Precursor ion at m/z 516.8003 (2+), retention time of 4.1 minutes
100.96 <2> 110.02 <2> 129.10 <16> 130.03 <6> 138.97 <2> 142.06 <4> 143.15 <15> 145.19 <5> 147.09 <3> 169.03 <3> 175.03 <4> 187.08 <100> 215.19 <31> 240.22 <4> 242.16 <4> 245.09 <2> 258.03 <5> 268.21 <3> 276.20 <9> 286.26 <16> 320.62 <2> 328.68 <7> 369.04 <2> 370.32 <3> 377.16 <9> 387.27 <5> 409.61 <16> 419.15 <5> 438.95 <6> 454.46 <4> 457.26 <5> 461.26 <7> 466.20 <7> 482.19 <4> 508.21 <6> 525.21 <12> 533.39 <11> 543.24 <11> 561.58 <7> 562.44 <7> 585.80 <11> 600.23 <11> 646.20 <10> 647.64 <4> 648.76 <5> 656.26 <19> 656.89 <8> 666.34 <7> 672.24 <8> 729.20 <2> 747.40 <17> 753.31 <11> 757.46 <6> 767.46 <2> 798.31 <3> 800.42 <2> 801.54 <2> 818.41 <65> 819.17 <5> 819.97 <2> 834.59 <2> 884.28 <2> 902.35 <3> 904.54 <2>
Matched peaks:
147.09 y(1) +K
276.20 y(2) +E
533.39 y(4) +KE
646.20 y(5) +L
747.40 y(6) +T
818.41 y(7) +A
215.19 b(2) +TL
286.26 b(3) +A
757.46 b(7)
129.10 y(1)-H2O
800.42 y(7)-H2O
801.54 y(7)-NH3
268.21 b(3)-H2O
187.08 a(2)
Peptide call: TLATLKEEK [high]
Modifications: none
Chemical formula: C45H81N11O16
Precursor error: -0.2 ppm
Bond coverage: 6 of 8
Neutral mass: 1031.586 Da

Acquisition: The protease here was trypsin. MS used: Orbitrap Fusion Lumos. The fragment scans are low resolution (about ±0.5 m/z).